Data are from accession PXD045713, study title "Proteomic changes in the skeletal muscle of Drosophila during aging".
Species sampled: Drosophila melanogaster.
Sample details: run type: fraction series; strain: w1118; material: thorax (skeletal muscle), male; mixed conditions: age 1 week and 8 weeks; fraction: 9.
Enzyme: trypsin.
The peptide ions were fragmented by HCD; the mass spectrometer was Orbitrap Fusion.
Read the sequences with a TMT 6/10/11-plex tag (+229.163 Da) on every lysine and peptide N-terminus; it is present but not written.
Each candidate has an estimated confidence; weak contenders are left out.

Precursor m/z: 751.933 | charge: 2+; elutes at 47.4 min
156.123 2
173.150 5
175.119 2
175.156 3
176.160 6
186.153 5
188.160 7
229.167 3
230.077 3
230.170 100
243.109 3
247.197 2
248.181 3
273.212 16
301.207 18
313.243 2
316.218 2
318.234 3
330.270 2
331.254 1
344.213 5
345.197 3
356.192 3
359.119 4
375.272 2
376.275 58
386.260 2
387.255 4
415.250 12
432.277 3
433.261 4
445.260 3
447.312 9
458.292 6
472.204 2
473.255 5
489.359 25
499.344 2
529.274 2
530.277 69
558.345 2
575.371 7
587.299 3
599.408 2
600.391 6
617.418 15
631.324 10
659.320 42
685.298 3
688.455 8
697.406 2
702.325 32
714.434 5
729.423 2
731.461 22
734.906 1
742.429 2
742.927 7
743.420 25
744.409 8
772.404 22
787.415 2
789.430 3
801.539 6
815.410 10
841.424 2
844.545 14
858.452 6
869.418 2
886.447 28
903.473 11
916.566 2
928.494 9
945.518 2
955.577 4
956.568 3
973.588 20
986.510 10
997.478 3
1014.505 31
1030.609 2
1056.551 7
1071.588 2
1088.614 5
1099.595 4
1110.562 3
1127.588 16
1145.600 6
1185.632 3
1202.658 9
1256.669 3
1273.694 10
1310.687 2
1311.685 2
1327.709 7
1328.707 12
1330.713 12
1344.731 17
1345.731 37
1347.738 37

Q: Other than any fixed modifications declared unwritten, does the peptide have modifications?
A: No modification to report.

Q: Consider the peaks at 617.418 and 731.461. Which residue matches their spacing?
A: The gap amounts to 114.043; the matching residue is asparagine (N) at residue mass 114.043.

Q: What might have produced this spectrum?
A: ANDELNQLK 99%

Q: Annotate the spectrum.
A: 230.077 is int. ND; 230.170 is cleaved tag; 243.109 is int. NQ; 273.212 is a1+; 301.207 is b1+; 356.192 is int. LNQ; 359.119 is int. NDE; 376.275 is y1+; 387.255 is a2+; 415.250 is b2+; 472.204 is int. NDEL; 489.359 is y2+; 530.277 is b3+; 599.408 is y3-H2O+; 600.391 is y3-NH3+; 617.418 is y3+; 631.324 is a4+; 659.320 is b4+; 714.434 is y4-NH3+; 731.461 is y4+; 742.927 is parent-H2O++; 743.420 is parent-NH3++; 744.409 is a5+; 772.404 is b5+; 844.545 is y5+; 858.452 is a6+; 869.418 is b6-NH3+; 886.447 is b6+; 955.577 is y6-H2O+; 956.568 is y6-NH3+; 973.588 is y6+; 986.510 is a7+; 997.478 is b7-NH3+; 1014.505 is b7+; 1071.588 is y7-NH3+; 1088.614 is y7+; 1099.595 is a8+; 1110.562 is b8-NH3+; 1127.588 is b8+; 1185.632 is y8-NH3+; 1202.658 is y8+

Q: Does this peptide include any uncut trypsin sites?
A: No, none.

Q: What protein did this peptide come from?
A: Nucleoprotein TPR (Mgtor, A1Z8P9), residues 1098 to 1106.

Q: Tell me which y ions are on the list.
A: y1, y2, y3, y4, y5, y6, y7 and y8.